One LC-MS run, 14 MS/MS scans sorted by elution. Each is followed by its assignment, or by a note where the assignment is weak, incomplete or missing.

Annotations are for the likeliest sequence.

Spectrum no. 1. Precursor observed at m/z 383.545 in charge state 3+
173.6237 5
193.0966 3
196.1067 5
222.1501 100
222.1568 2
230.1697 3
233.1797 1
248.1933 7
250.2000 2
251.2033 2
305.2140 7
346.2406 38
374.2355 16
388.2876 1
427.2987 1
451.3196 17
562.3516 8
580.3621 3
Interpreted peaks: no assignments
Best match: no peptide assigned

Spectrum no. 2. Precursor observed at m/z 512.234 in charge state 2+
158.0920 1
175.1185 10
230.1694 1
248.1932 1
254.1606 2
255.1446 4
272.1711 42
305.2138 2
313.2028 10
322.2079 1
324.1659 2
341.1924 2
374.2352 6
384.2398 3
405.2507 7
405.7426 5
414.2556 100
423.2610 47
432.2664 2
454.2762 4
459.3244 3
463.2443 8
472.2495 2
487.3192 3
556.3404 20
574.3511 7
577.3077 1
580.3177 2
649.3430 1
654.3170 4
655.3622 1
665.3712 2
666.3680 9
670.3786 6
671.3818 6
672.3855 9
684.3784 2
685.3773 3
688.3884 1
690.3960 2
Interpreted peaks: no assignments
Best match: unidentified

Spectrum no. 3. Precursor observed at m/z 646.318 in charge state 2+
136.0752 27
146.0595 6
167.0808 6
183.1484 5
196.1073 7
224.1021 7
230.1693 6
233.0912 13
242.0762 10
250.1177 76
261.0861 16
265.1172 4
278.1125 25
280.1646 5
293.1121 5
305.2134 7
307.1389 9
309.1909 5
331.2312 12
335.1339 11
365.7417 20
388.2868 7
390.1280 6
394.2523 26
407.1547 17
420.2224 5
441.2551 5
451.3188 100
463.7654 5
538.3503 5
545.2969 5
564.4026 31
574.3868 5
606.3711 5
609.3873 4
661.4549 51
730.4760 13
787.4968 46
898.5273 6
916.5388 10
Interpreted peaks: 233.09 -> a2, 261.09 -> b2, 305.21 -> intact tag, 451.32 -> y1, 564.40 -> y2
Best match: [Acetyl]-MSTAQS[Phospho]LK[TMTpro]
How sure: 20%
Other contenders: [Acetyl]-MST[Phospho]AQSLK[TMTpro] 10%; other 70%

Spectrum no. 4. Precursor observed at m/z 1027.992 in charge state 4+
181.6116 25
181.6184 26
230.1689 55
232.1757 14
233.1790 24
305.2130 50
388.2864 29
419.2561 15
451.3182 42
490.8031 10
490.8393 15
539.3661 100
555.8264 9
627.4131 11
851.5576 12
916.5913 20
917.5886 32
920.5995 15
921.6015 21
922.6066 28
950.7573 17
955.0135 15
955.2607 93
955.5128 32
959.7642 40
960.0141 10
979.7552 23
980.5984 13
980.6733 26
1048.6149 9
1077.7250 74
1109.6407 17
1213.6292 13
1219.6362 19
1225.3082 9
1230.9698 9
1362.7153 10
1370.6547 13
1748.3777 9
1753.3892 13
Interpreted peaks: no assignments
Best match: unassigned

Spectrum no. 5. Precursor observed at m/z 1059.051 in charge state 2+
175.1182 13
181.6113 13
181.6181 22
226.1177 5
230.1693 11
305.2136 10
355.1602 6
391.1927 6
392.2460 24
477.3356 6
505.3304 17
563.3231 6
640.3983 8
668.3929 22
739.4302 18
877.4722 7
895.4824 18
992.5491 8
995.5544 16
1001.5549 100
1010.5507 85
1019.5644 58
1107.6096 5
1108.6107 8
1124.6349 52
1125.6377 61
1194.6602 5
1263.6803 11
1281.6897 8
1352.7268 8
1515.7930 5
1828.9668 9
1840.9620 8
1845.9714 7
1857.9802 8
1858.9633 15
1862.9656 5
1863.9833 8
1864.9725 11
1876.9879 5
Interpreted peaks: no assignments
Best match: none found

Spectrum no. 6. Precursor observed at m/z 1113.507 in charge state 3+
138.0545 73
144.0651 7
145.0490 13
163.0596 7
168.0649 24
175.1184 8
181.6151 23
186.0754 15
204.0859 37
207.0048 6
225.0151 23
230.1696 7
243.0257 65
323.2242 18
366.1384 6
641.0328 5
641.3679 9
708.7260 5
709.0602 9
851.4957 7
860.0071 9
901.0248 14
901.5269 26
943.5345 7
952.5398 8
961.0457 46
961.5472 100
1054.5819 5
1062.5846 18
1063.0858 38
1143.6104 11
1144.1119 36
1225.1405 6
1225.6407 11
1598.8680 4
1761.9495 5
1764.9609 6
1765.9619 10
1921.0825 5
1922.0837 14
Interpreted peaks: no assignments
Best match: none found

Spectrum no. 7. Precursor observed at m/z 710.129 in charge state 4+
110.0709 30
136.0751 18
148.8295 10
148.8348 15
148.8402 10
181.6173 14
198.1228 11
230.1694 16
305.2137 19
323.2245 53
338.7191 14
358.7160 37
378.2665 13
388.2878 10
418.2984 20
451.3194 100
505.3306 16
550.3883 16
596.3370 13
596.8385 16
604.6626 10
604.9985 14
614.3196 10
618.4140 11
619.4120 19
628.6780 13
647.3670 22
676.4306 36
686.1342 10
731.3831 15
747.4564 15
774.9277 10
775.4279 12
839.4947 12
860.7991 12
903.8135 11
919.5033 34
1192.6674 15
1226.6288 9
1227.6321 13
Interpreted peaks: no assignments
Best match: no confident match

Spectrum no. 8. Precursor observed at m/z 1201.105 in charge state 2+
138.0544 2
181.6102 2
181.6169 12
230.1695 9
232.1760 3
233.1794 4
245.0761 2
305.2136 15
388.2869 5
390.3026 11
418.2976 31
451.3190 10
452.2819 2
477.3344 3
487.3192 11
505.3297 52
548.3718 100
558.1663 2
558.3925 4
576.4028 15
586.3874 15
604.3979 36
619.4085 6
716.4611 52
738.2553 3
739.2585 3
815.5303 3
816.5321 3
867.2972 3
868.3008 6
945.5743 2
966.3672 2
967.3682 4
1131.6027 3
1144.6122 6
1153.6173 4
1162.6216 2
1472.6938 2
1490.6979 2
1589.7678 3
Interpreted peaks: no assignments
Best match: unknown

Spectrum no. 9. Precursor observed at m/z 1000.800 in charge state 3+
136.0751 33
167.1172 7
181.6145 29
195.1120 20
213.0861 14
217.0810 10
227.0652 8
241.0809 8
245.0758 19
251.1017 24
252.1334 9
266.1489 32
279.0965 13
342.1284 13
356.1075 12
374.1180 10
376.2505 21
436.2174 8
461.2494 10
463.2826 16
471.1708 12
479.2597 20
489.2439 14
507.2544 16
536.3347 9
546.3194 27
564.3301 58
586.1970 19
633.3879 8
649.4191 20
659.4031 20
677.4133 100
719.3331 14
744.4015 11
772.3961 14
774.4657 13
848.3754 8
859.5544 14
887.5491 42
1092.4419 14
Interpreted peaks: no assignments
Best match: not identified

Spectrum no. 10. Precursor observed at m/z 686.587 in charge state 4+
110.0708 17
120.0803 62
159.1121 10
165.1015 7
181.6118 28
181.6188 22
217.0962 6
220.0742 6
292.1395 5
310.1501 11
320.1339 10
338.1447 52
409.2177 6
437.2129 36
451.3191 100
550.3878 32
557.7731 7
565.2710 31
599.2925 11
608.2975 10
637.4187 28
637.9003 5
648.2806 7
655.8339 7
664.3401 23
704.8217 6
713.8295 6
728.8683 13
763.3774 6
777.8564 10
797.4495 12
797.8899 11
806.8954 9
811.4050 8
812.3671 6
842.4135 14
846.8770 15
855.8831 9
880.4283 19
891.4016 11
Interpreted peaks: no assignments
Best match: unknown

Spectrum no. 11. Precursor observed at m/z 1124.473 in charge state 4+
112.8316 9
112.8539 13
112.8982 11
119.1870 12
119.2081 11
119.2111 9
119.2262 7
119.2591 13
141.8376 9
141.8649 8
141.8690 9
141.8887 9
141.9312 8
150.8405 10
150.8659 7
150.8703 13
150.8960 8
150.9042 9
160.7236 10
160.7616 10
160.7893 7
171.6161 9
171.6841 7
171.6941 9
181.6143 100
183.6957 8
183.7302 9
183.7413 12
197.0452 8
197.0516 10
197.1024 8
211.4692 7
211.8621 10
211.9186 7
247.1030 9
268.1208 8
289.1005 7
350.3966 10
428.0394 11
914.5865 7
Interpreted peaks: no assignments
Best match: none found

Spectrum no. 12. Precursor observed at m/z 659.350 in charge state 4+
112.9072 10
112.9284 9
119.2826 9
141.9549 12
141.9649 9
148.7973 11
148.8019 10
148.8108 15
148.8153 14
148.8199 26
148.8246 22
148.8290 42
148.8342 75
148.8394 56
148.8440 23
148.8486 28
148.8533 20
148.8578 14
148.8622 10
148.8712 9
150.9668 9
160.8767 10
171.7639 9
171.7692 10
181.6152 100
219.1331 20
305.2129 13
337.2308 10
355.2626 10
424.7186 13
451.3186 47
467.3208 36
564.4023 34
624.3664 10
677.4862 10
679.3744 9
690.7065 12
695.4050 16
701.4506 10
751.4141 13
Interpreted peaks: no assignments
Best match: no confident match

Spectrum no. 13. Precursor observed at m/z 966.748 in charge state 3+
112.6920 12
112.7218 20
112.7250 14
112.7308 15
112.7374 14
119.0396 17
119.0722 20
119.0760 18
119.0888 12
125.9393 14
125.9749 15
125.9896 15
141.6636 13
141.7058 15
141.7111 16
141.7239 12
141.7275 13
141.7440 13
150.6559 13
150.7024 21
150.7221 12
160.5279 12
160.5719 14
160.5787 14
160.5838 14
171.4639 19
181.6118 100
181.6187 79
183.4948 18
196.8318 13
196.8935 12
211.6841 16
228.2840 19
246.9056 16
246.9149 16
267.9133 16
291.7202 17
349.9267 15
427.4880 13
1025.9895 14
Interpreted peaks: no assignments
Best match: unassigned

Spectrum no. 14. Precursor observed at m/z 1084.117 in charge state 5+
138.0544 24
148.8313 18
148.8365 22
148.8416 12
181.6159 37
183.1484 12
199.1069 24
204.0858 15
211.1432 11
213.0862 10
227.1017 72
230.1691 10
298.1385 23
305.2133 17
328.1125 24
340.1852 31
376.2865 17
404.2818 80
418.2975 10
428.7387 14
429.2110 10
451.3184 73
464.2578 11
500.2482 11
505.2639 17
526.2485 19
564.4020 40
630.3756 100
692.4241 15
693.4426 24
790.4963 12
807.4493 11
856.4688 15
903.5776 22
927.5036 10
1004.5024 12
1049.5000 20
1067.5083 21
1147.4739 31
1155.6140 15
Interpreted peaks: no assignments
Best match: unassigned

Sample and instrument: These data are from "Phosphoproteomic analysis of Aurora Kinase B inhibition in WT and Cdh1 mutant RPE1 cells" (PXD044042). In terms of species, the sample is from Homo sapiens. Enzyme used for proteolysis: trypsin. Fragmentation by HCD; spectra measured on Orbitrap Eclipse.